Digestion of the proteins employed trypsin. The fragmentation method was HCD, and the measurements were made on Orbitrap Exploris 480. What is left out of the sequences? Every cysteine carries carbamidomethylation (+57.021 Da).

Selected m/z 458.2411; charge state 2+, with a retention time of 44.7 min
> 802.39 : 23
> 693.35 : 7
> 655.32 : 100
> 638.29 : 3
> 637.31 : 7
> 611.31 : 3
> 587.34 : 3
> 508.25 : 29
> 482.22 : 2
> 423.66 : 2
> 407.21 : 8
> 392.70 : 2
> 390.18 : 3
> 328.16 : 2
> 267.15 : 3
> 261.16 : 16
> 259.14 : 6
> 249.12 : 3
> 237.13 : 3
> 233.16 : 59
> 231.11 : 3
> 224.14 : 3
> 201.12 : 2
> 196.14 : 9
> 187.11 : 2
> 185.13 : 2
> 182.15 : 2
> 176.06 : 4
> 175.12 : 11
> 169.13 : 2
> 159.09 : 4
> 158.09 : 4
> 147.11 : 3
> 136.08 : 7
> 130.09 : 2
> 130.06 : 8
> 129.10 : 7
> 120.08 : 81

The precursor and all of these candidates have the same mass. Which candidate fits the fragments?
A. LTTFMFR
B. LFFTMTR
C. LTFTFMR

It is B, LFFTMTR. b and y ions matched in the spectrum: 2 for A, 7 for B and 2 for C.

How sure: confident
Ions assigned: 175.12 (y(1)); 407.21 (y(3)); 508.25 (y(4)); 655.32 (y(5)); 328.16 (y(5)(2+)); 802.39 (y(6)); 261.16 (b(2)); 158.09 (y(1)-NH3); 259.14 (y(2)-NH3); 390.18 (y(3)-NH3); 637.31 (y(5)-H2O); 638.29 (y(5)-NH3); 392.70 (y(6)-H2O(2+)); 233.16 (a(2)); 249.12 (internal FT); 120.08 (immonium F)